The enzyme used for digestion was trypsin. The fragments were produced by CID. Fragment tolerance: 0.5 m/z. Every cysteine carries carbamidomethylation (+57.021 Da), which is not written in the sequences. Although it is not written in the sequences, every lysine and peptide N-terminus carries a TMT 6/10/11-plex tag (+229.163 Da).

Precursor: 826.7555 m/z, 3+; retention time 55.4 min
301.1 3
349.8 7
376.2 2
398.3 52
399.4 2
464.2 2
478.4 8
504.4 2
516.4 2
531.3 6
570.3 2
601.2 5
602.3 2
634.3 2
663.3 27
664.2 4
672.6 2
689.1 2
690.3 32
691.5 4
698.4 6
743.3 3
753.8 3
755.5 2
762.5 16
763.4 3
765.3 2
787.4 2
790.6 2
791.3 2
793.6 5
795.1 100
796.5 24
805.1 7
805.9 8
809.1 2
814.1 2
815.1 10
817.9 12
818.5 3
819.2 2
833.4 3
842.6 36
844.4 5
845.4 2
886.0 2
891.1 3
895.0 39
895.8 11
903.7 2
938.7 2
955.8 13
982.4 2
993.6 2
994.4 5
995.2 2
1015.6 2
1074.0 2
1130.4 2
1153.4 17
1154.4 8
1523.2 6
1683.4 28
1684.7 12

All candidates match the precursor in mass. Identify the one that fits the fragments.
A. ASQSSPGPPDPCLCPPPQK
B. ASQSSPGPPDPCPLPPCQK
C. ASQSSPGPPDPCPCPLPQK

A; ASQSSPGPPDPCLCPPPQK.

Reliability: near certain, 99%
Matched peaks:
m/z 301.1: b1
m/z 349.8: y4++
m/z 376.2: y1
m/z 398.3: y5++
m/z 478.4: y6++
m/z 601.2: y3
m/z 602.3: y3 13C
m/z 663.3: y9++
m/z 690.3: b5
m/z 698.4: y4
m/z 762.5: b13++
m/z 787.4: b6
m/z 795.1: y5
m/z 817.9: y12++
m/z 833.4: b14-H2O++
m/z 842.6: b14++
m/z 844.4: b7
m/z 845.4: b7 13C
m/z 886.0: y14-H2O++
m/z 891.1: b15++
m/z 895.0: y14++
m/z 955.8: y6
m/z 1153.4: b10
m/z 1154.4: b10 13C
m/z 1683.4: b14